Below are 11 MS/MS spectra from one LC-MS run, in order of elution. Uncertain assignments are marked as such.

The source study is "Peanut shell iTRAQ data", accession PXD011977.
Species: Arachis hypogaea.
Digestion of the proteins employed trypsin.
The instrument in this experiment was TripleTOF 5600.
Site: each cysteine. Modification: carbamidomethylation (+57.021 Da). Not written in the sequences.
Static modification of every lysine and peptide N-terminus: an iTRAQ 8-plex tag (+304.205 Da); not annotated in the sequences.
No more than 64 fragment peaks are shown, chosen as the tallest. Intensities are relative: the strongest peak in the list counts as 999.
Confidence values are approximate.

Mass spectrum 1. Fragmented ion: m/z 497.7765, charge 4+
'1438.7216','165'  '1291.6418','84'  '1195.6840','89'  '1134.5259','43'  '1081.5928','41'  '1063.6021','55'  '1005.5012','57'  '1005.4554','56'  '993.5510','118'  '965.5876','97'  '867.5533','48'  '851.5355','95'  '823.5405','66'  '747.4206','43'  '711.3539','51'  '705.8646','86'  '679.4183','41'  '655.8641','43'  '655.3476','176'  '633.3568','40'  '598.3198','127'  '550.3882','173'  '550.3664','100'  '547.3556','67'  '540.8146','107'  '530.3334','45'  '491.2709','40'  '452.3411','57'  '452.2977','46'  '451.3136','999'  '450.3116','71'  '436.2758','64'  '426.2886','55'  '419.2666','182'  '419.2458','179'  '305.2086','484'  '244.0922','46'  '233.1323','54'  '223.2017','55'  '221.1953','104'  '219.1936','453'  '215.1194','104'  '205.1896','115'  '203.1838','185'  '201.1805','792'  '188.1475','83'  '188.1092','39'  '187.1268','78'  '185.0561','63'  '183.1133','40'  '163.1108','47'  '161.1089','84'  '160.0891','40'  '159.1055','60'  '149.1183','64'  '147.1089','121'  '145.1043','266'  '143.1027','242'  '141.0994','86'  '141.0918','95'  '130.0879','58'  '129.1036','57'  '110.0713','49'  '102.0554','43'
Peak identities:
451.31,y1
305.21,whole tag
419.25,b1
655.35,b6^2
550.39,y2
1438.72,b7
598.32,b5^2
540.81,b4^2
965.59,b3
851.54,b2
823.54,a2
1005.50,y6-H2O
1063.60,b4-NH3
426.29,b2^2
711.35,b7-NH3^2
102.06,Imm-E
679.42,y3
Matches:
- NKNDDNEVK [95%]
Precursor error: -16.8 ppm; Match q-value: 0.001; Stretches of unproven order: none

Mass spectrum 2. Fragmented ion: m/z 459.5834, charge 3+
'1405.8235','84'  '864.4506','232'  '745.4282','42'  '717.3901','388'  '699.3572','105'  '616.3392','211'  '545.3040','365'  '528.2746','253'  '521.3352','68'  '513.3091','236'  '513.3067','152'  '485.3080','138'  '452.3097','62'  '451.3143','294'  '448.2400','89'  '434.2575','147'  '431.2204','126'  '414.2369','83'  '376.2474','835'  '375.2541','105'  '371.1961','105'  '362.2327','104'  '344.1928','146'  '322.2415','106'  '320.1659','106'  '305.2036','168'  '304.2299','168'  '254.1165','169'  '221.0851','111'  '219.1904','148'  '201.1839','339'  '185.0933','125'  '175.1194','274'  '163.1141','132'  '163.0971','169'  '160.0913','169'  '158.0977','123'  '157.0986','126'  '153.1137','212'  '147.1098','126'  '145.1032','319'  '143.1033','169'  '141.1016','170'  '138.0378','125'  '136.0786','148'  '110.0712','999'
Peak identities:
110.07,Imm-H
376.25,b1
717.39,y7
545.30,y5
175.12,y1
528.27,y5-NH3
513.31,b2
864.45,y8
616.34,y6
344.19,y3-NH3
485.31,a2
157.10,PS-CO internal
431.22,y4-NH3
185.09,PS internal
Matches:
- AHFTAPSSVR [95%]
Precursor error: -16.8 ppm; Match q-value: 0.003; Stretches of unproven order: P6-V9

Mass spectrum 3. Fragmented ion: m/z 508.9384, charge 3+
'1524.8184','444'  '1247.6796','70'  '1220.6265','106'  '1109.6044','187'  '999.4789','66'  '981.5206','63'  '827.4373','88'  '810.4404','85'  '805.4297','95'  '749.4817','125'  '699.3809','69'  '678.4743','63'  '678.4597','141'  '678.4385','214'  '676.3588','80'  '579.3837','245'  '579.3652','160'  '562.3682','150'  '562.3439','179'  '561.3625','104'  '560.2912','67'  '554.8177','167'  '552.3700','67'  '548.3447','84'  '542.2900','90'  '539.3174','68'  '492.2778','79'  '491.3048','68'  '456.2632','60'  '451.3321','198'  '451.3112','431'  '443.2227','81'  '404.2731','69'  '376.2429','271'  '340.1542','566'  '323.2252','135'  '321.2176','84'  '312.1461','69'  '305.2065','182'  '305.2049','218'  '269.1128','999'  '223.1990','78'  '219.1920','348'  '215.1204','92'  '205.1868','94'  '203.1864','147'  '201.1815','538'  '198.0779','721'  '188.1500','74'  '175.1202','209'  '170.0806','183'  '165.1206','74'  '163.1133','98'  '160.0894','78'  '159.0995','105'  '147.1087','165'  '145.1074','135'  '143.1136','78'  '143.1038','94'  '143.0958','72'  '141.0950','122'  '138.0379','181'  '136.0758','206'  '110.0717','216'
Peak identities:
1524.82,parent
376.24,b1
175.12,y1
136.08,Imm-Y
810.44,b5
539.32,b2
Matches:
- AYVGDRPTWR [25%]

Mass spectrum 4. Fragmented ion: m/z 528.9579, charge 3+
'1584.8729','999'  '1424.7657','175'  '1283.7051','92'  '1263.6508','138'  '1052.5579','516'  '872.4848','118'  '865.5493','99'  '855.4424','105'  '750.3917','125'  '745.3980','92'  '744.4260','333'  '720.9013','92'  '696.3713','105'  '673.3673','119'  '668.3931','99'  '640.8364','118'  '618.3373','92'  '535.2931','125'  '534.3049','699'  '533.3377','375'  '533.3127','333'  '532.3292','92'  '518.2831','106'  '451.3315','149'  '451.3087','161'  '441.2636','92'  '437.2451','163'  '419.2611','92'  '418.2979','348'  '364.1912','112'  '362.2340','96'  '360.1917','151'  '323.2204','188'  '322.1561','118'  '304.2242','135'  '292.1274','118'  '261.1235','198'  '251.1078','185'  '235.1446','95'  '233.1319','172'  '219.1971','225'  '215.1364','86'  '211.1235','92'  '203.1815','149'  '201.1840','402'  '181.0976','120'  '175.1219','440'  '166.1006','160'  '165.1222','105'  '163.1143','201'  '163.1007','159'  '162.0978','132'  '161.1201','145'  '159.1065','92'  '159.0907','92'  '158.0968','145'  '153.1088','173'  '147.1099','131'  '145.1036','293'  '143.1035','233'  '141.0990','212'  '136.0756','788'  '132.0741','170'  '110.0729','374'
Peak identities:
136.08,Imm-Y
534.30,y4
1052.56,y8
175.12,y1
418.30,b1
744.43,y6-NH3
437.25,y3
360.19,PYV internal
673.37,y5-NH3
872.48,y7-NH3
668.39,a3
Matches:
- LDYQARPYVR [65%]

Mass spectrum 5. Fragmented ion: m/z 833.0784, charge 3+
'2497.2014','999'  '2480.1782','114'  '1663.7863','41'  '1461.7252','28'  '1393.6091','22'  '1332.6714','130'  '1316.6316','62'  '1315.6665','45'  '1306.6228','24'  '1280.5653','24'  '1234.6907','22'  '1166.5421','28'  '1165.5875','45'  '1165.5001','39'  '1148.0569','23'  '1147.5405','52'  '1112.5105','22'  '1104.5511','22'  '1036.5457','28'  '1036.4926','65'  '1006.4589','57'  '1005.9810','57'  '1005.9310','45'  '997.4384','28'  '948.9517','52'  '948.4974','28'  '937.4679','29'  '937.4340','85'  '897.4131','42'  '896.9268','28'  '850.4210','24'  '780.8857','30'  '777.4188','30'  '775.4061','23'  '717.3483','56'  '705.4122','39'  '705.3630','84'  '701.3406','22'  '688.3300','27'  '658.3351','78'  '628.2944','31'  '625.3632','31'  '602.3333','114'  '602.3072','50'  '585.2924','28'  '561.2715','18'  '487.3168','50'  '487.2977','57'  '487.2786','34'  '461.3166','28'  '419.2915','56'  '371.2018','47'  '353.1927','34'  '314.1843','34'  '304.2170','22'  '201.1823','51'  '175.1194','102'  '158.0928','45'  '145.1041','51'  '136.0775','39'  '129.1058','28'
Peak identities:
2497.20,parent
1332.67,b8
602.33,y6
175.12,y1
937.43,y9
658.34,b8-NH3^2
1036.49,y10
487.30,y5
1005.98,b14^2
717.35,y7
1147.54,y11-H2O
371.20,y4-NH3
158.09,y1-NH3
1315.67,b8-NH3
1663.79,y15
136.08,Imm-Y
314.18,y3-NH3
353.19,b3^2
780.89,b10^2
1461.73,b9
461.32,b1
585.29,y6-NH3
896.93,y16^2
997.44,b14-NH3^2
688.33,y13-H2O^2
1280.57,y12
1104.55,b6
1112.51,b17^2
Matches:
- REDENRLDEVGYDDVGGVR [99%]
Precursor error: -0.6 ppm; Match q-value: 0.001; Stretches of unproven order: E2-D3, N5-R6, G11-Y12, V15-G17

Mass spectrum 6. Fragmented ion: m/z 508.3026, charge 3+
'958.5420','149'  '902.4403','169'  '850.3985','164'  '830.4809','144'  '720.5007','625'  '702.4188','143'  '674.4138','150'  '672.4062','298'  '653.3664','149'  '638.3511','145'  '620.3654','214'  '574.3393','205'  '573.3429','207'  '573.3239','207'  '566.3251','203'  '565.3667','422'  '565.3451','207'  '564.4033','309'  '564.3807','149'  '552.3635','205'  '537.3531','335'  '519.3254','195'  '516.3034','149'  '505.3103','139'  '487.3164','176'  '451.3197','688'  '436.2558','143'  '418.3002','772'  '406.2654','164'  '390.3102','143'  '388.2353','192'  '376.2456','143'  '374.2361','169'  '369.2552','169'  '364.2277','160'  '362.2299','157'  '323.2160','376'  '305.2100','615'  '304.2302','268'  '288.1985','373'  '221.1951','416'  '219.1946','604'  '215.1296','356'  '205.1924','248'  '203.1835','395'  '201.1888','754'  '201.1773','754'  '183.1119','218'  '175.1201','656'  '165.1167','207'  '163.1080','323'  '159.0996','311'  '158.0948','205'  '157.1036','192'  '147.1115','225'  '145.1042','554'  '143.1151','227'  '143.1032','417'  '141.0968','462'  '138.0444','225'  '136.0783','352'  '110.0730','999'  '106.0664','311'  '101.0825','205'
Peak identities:
110.07,Imm-H
418.30,b1
451.32,y1
565.37,b2
564.40,y2
830.48,b4
702.42,b3
Matches:
- IFHQELK [85%]
Precursor error: -17.6 ppm; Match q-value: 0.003; Stretches of unproven order: none

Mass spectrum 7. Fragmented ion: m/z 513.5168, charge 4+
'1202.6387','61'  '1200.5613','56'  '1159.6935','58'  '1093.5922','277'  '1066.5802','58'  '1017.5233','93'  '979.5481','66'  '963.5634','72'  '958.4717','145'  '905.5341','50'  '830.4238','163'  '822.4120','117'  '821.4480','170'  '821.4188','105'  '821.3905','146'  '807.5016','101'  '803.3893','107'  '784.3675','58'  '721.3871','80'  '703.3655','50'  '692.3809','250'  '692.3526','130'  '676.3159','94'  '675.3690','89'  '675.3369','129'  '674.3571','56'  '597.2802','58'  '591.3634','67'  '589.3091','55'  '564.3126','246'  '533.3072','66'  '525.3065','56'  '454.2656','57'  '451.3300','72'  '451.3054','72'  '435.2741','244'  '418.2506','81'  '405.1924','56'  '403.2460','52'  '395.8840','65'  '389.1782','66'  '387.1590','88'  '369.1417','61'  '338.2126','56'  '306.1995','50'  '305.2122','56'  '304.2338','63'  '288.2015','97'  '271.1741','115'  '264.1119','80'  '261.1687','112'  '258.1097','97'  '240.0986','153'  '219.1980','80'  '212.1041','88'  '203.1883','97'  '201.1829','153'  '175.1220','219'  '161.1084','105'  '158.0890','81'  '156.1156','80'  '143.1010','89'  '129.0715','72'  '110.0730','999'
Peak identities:
803.39,b12^2
158.09,y1-NH3
721.39,b3
589.31,b8^2
703.37,y6
Matches:
- REMQIASGNGEQALSR [65%]

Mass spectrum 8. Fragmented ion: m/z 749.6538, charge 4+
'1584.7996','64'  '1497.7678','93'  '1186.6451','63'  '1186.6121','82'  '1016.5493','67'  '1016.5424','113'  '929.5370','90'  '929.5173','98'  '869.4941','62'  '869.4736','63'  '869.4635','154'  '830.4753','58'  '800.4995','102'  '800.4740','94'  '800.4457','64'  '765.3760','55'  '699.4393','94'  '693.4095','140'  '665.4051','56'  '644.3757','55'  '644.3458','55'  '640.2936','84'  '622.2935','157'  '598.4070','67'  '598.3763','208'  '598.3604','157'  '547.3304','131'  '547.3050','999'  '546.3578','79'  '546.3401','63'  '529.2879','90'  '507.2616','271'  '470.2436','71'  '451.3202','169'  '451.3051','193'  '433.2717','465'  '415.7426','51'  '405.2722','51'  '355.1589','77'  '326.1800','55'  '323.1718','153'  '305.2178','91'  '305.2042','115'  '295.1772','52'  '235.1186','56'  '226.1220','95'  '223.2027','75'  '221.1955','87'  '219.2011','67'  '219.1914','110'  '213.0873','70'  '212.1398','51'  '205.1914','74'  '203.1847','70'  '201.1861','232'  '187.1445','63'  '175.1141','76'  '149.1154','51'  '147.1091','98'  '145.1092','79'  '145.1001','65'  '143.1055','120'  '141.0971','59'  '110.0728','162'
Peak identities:
433.27,b1
451.32,y1
405.27,a1
Matches:
- QCSEIQDLLVRNATLAEDLAK [10%]
- NPQRM[+15.9949]PRIMVICLFQASTLFPR [10%]
- NPQRMPRIM[+15.9949]VICLFQASTLFPR [10%]

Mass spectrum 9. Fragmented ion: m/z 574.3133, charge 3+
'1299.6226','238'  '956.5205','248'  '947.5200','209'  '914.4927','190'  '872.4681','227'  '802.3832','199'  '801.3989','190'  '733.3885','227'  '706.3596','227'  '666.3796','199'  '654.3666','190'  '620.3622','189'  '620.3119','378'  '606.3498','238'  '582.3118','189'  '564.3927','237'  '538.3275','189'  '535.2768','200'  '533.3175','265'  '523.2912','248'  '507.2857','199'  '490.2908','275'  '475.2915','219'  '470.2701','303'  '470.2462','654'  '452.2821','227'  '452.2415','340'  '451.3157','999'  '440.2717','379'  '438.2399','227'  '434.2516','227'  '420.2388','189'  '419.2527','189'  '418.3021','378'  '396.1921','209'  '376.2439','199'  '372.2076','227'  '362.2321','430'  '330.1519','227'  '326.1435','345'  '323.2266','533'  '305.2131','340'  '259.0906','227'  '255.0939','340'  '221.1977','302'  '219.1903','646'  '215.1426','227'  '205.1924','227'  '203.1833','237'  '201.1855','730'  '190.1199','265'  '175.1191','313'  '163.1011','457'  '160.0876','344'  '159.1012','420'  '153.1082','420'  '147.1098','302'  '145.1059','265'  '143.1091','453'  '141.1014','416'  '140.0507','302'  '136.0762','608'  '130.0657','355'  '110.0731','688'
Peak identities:
110.07,Imm-H
362.23,b1
620.31,y6
160.09,y3^2
305.21,whole tag
175.12,y1
490.29,b2
733.39,y7
438.24,b5^2
947.52,y9
Matches:
- GQHFTLLPFGSGR [85%]
Precursor error: -10.6 ppm; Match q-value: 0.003; Stretches of unproven order: H3-F4, P8-G10, S11-G12

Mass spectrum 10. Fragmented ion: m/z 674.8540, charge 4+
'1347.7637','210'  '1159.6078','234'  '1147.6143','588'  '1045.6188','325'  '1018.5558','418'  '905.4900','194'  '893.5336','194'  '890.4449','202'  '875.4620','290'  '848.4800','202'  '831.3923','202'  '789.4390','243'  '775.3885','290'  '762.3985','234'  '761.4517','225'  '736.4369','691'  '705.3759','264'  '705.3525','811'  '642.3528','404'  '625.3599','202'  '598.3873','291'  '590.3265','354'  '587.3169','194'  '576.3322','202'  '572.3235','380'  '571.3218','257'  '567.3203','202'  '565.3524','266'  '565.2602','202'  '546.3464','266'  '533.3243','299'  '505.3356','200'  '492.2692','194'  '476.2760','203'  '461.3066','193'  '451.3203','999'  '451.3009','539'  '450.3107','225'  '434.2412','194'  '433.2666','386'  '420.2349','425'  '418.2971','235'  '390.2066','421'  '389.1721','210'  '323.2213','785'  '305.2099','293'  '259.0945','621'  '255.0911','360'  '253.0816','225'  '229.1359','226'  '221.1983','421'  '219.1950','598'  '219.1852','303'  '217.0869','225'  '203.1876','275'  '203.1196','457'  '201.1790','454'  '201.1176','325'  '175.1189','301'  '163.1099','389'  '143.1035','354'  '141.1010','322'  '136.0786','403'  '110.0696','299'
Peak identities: nothing assigned
Matches: unknown

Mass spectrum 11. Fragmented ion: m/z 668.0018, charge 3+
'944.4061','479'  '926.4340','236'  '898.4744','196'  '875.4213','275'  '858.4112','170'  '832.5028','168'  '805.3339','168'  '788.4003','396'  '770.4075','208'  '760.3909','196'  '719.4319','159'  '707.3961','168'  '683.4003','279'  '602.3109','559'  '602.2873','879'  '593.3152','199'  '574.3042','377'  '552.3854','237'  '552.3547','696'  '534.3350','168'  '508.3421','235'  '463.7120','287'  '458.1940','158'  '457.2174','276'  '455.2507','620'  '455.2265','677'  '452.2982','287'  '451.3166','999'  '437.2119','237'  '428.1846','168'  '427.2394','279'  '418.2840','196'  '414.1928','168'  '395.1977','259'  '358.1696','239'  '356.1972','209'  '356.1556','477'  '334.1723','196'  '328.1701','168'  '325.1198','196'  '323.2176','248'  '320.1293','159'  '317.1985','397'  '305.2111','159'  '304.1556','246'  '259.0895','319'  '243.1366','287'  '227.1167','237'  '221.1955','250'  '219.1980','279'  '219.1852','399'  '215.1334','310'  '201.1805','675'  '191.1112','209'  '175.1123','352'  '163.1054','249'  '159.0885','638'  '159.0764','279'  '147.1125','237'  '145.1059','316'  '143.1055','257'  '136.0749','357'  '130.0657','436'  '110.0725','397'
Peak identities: nothing assigned
Matches: unknown